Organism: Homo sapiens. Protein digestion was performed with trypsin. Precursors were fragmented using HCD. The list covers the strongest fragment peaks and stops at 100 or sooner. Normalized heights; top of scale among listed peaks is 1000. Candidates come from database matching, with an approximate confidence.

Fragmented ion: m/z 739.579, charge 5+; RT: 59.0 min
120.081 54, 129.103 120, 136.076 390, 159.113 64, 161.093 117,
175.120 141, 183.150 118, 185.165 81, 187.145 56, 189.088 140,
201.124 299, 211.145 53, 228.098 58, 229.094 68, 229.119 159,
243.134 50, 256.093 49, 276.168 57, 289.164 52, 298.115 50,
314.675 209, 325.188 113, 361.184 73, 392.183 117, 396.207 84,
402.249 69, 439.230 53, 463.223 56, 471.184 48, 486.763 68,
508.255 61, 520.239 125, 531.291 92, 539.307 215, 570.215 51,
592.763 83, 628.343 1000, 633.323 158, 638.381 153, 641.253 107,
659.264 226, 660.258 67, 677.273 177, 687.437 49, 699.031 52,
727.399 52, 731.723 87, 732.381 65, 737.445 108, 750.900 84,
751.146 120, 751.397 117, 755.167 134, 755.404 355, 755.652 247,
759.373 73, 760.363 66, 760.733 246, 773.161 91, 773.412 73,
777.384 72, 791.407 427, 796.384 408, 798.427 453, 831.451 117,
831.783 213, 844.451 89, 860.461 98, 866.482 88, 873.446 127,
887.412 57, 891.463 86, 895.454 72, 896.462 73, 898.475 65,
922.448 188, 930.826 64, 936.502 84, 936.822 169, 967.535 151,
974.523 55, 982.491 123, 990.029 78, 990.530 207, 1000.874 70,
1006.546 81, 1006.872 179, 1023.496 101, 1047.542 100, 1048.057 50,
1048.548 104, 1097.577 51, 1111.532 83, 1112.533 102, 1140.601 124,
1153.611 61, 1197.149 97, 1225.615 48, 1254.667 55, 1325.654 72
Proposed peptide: TSGSEGSAPINNSVISVDYKSFKATWTEVVHINR, confident
Modified residues: none
Elemental formula: C162H253N45O54
Taxon: Homo sapiens
Peak assignments: immonium F = 120.081, immonium Y = 136.076, a2+ = 161.093, y1+ = 175.120, b2+ = 189.088, b3-H2O+ = 228.098, y2+ = 289.164, int PIN = 325.188, y3+ = 402.249, int PINN = 439.230, y4+ = 539.307, y5+ = 638.381, b8-H2O+ = 659.264, b8+ = 677.273, y12++ = 727.399, y18+++ = 731.723, y6+ = 737.445, y19+++ = 760.733, y20+++ = 798.427, y21+++ = 831.451, y21+++ isotope = 831.783, y14++ = 844.451, y22+++ = 860.461, y7+ = 866.482, b10+ = 887.412, y23+++ = 898.475, y24+++ = 936.502, y8+ = 967.535, y16++ = 990.029, y26+++ = 1006.546, y26+++ isotope = 1006.872, y17++ = 1047.542, b22-NH3++ = 1112.533, y19++ = 1140.601, y9+ = 1153.611, y20++ = 1197.149, y10+ = 1254.667